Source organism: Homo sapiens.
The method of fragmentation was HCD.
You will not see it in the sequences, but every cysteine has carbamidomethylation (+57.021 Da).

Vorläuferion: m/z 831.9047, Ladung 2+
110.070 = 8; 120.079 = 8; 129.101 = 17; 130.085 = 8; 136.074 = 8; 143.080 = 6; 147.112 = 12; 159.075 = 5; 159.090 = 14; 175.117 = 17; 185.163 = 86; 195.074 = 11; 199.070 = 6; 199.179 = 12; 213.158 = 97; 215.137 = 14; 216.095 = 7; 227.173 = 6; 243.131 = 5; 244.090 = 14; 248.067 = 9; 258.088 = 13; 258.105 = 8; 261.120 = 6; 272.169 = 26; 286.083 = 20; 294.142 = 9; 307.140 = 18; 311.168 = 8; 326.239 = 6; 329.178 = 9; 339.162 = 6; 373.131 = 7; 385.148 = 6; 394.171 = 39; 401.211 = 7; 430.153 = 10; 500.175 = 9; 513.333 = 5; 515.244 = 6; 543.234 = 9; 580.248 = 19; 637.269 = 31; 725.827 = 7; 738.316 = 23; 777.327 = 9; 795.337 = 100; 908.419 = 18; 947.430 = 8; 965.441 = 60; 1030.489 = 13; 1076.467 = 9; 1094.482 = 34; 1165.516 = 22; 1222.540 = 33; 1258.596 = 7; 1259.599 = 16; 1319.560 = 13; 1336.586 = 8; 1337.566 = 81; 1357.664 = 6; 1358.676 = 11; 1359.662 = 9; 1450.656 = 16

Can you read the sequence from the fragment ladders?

For the precursor at m/z 831.9047 in charge state 2+, the neutral mass is 1661.795 Da.

y ladder (C-terminus first), start = water + proton (19.018):
y1 147.112: +128.094 = K
y2 307.140: +160.028 = C(+57.02)
y3 394.171: +87.031 = S
y4 580.248: +186.077 = W
y5 637.269: +57.021 = G
y6 738.316: +101.047 = T
y7 795.337: +57.021 = G
y8 908.419: +113.082 = L/I
y9 965.441: +57.022 = G
y10 1094.482: +129.041 = E
y11 1165.516: +71.034 = A
y12 1222.540: +57.024 = G
y13 1337.566: +115.026 = tentatively D
y14 1450.656: +113.090 = L/I
From the last y ion up to MH+: 212.15 = possibly L/I + V (order not shown)

Start at 1.007 (a proton) and follow the b series from the N-terminus:
b2 213.158: +212.151 = possibly L/I + V (order not shown)
b3 326.239: +113.081 = L/I

These steps get as far as [gap 212.151]L[gap 115.026]GAEGLGTGWSCK, leaving the gaps open. I and L are not distinguished.

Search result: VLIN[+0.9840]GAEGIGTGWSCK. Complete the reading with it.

VL accounts for the 212.151 gap (calc. 212.152).
N[+0.9840] accounts for the 115.026 gap (calc. 115.027).
Calculated mass 1661.808 Da; observed 1661.795 Da.

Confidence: 90%
Fragment matches: 129.10 [y1-H2O], 130.09 [y1-NH3], 147.11 [y1], 159.08 [int GT], 159.09 [imm W], 185.16 [a2], 199.18 [int LI-CO], 213.16 [b2], 216.10 [int GTG], 227.17 [int LI], 244.09 [int N[+0.9840]GA], 248.07 [int SC], 258.11 [int GAE], 307.14 [y2], 326.24 [b3], 329.18 [int GIGT], 373.13 [int N[+0.9840]GAE], 394.17 [y3], 580.25 [y4], 637.27 [y5], 725.83 [y14++], 738.32 [y6], 777.33 [y7-H2O], 795.34 [y7], 908.42 [y8], 947.43 [y9-H2O], 965.44 [y9], 1076.47 [y10-H2O], 1094.48 [y10], 1165.52 [y11], 1222.54 [y12], 1319.56 [y13-H2O], 1337.57 [y13], 1450.66 [y14]